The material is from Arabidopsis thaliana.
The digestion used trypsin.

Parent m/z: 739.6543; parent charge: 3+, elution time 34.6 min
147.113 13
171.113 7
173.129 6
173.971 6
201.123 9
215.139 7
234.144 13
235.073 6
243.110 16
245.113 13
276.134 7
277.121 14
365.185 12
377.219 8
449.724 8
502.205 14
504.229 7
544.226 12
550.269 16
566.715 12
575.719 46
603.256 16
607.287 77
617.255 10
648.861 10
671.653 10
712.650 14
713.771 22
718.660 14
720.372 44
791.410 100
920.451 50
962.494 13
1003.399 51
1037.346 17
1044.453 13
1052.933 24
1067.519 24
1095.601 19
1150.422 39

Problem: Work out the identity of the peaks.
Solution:
147.113	y1+ +K
234.144	y2+ +S
365.185	y3+ +M
550.269	y5+ +NA
607.287	y6+ +G
720.372	y7+ +I
791.410	y8+ +A
920.451	y9+ +E
1067.519	y10+ +F
171.113	b2+ +IG
1003.399	b9+
502.205	b9++
1150.422	b10+ +M[+15.9949]
575.719	b10++
713.771	b12++ +FE
566.715	b10-H2O++
243.110	int. GNA
277.121	int. FE

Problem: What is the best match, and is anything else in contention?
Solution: IGDDRSDEDM[+15.9949]FEAIGNAMSK (prob. 99%)

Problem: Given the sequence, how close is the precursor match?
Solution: Calc. m/z 739.6527, error +2.2 ppm.

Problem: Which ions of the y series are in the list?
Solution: y1, y2, y3, y5, y6, y7, y8, y9 and y10.

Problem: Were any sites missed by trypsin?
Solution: The sequence shows 1: after R5.